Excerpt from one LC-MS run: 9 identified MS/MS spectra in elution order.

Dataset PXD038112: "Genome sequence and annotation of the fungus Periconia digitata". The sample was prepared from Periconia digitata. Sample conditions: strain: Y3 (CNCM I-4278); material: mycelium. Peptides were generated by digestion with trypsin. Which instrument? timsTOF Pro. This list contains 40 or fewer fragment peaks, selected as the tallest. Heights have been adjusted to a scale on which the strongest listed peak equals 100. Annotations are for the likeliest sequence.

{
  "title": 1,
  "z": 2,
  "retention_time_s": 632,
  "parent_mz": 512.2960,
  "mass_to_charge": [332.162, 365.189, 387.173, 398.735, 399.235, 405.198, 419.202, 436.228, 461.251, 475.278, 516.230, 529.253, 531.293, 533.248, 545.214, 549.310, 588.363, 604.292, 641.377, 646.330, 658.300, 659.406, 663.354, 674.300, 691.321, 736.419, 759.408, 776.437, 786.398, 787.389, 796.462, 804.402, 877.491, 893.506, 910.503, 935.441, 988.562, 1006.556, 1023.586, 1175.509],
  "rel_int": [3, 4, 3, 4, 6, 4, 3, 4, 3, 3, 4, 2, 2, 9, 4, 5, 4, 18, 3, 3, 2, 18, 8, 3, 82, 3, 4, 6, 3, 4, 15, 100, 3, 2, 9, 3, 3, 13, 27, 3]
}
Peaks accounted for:
  1023.59 p
  659.41 y6
  796.46 y7
  910.50 y8
  663.35 b6
  776.44 b7
  549.31 b5
  759.41 b7-17
  436.23 b4
  365.19 b3
  588.36 y5
  398.74 y7^2+
  419.20 b4-17
  646.33 b6-17
  877.49 b8
Assignment: LNHAINLTK
How sure: 99%
Matched intensity: 29%
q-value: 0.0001
Source protein: PH domain-containing protein (PDIGIT_LOCUS7539, A0A9W4UEY8)
Likely interfering peptide: SMLSAQEEK (2+), giving b3 332.16, y3 405.20, y5 604.29, y6 691.32, y7 804.40, y8 935.44

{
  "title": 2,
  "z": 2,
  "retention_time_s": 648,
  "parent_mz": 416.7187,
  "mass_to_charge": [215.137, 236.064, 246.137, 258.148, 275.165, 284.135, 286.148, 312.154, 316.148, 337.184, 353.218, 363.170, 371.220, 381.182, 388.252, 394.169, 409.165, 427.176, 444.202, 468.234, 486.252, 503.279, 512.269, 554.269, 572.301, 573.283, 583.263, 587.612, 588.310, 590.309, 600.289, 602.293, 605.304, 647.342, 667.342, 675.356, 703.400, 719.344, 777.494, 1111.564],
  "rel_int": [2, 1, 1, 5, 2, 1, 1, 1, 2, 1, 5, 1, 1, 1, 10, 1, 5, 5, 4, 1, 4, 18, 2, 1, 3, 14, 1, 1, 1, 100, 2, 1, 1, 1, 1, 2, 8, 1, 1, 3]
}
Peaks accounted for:
  590.31 y5
  503.28 y4
  573.28 y5-17
  388.25 y3
  703.40 y6
  258.15 y2-17
  427.18 b4-18
  486.25 y4-17
  572.30 y5-18
  316.15 int. LSD
  215.14 a2
  312.15 b3-18
Assignment: ELSDLQK
How sure: 95%
Matched intensity: 78%
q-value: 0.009
Source protein: ATP synthase subunit d, mitochondrial (PDIGIT_LOCUS1398, A0A9W4XE41)

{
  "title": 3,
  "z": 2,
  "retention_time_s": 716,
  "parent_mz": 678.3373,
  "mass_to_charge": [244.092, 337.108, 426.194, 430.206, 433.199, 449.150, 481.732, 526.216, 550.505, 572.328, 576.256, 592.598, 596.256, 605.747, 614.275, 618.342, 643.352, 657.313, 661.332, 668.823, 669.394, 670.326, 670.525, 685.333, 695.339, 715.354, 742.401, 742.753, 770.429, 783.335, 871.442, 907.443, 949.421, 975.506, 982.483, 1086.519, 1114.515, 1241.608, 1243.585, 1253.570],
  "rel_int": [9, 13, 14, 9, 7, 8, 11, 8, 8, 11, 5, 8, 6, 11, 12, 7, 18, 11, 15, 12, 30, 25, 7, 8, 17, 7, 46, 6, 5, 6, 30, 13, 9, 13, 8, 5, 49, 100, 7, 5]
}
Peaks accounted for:
  742.40 y7
  871.44 y8
  643.35 y6
  695.34 b6-18
  614.28 b5
  982.48 y9-17
  596.26 b5-18
Assignment: LQDQEVAAQEPK
How sure: 90%
Matched intensity: 23%
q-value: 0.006
Source protein: Uncharacterized protein (PDIGIT_LOCUS14815, A0A9W4XUY1)

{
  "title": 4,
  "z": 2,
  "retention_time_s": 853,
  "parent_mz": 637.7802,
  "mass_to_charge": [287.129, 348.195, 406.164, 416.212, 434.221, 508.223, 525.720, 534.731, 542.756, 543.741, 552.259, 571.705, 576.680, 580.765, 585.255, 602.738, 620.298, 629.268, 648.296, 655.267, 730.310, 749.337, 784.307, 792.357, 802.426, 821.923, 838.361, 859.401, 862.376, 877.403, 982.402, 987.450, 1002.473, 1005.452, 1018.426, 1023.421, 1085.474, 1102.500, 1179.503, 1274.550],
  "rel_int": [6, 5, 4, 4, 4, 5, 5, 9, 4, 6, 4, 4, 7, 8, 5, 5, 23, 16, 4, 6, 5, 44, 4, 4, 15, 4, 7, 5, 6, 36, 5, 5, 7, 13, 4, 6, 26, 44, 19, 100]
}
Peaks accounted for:
  1274.55 p
  749.34 y6
  1102.50 y9
  877.40 y7
  1085.47 y9-17
  620.30 y5
  629.27 p-17^2+
  1005.45 y8
  655.27 b6
  987.45 y8-18
  859.40 y7-18
  434.22 y4
  416.21 y4-18
  542.76 y9-18^2+
Assignment: DGPQQEWSAEK
How sure: 99%
Matched intensity: 67%
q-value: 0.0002
Source protein: Actin cytoskeleton-regulatory complex protein SLA1 (PDIGIT_LOCUS5138, A0A9W4XHH1)

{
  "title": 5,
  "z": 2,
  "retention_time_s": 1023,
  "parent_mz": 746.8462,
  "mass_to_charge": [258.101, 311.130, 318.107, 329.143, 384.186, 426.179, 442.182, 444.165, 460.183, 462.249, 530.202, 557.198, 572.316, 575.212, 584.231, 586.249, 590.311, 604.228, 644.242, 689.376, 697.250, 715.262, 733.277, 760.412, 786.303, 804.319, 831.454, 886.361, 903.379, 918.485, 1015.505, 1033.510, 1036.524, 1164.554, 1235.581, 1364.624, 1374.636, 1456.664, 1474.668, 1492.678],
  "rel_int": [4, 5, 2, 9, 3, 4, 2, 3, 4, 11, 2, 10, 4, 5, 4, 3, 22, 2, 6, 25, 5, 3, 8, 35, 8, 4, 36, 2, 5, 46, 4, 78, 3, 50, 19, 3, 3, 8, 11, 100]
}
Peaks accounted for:
  1492.68 p
  1033.51 y10
  1164.55 y11
  918.49 y9
  831.45 y8
  760.41 y7
  689.38 y6
  590.31 y5
  1235.58 y12
  462.25 y4
  557.20 b6-18
  329.14 b4
  786.30 b9-18
  733.28 b8
  644.24 b7-18
  903.38 b10
  575.21 b6
  311.13 b4-18
  804.32 b9
  1015.51 y10-18
  460.18 b5
  715.26 b8-18
  318.11 int. AMD
Assignment: EGAAMDSAAVQESVK
How sure: 99%
Matched intensity: 88%
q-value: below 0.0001
Source protein: Bacterial surface antigen (D15) domain-containing protein (PDIGIT_LOCUS13583, A0A9W4USN4)

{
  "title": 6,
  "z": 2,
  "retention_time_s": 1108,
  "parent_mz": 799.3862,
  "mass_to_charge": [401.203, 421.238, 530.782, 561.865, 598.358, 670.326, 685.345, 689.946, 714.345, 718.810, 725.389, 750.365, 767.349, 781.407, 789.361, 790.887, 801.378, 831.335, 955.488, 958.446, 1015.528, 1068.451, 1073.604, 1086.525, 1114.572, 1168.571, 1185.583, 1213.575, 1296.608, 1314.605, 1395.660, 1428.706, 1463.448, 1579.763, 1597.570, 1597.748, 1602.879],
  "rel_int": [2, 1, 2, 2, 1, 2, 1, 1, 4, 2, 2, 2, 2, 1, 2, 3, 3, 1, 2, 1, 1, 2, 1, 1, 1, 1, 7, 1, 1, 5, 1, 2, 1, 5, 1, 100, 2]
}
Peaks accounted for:
  1185.58 b11
  1314.61 y11
  714.35 y12^2+
  790.89 p-17^2+
  955.49 y8
  725.39 y6
  1296.61 y11-18
  1168.57 b11-17
  1213.58 y10
Assignment: VALTEETEQAIHEK
How sure: 90%
Matched intensity: 15%
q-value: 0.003
Source protein: Mitochondrial K+-H+ exchange-related-domain-containing protein (PDIGIT_LOCUS338, A0A9W4XG48)

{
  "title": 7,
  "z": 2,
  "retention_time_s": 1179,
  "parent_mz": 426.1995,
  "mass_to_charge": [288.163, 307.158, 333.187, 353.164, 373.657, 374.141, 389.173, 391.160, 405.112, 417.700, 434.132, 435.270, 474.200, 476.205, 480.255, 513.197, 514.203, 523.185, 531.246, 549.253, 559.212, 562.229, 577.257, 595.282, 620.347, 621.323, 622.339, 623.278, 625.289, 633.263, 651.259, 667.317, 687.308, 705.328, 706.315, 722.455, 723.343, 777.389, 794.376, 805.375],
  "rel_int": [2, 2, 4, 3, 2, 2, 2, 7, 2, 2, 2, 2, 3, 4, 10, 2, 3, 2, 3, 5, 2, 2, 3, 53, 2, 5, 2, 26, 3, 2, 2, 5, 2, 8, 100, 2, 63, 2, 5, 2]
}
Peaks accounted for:
  706.32 y5-17
  723.34 y5
  595.28 y4
  480.26 y3
  705.33 y5-18
  391.16 int. QDF
  794.38 y6
  333.19 y2
  353.16 y5-18^2+
  389.17 y6-17^2+
Assignment: GAQDFWK
How sure: 99%
Matched intensity: 72%
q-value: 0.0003
Source protein: Aminotransferase class I/classII large domain-containing protein (PDIGIT_LOCUS2766, A0A9W4U657)

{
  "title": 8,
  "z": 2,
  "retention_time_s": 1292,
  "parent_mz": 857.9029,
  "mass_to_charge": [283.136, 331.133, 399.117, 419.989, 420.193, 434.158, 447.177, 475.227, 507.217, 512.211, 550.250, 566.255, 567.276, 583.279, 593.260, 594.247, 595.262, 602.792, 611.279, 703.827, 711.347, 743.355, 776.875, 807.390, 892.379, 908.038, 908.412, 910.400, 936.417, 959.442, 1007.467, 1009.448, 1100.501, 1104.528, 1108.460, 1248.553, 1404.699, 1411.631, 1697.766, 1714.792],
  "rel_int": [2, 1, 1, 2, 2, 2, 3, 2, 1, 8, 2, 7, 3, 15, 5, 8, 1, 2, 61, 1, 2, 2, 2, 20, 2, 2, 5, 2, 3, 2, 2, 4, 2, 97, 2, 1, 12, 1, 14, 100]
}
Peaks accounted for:
  1714.79 p
  1104.53 y10
  611.28 b5
  807.39 y7
  594.25 b5-17
  512.21 b4
  908.41 b8
  593.26 b5-18
  1007.47 y9
Assignment: YFSNVPAEPQNYSAK
How sure: 90%
Matched intensity: 75%
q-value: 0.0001
Source protein: mitochondrial processing peptidase (PDIGIT_LOCUS12868, A0A9W4UPE9)

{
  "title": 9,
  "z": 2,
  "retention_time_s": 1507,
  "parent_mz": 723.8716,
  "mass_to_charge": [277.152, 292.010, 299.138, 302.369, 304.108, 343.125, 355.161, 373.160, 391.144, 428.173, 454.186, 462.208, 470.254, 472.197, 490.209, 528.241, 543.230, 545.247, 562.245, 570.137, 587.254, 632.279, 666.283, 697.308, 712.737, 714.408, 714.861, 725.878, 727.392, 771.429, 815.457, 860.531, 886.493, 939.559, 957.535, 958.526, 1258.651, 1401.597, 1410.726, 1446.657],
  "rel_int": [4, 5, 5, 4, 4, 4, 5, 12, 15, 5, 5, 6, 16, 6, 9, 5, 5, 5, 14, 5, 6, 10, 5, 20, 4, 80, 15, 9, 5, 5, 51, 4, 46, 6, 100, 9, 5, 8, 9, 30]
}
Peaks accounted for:
  957.54 y9
  714.41 y6
  815.46 y7
  886.49 y8
  714.86 p-18^2+
  391.14 b4
  632.28 b7
  490.21 b5
  472.20 b5-18
  543.23 b6-18
  1258.65 y12
Assignment: STSDVAATPEILSR
How sure: 90%
Matched intensity: 61%
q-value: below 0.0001
Source protein: N-acetyltransferase domain-containing protein (PDIGIT_LOCUS4337, A0A9W4XSM2)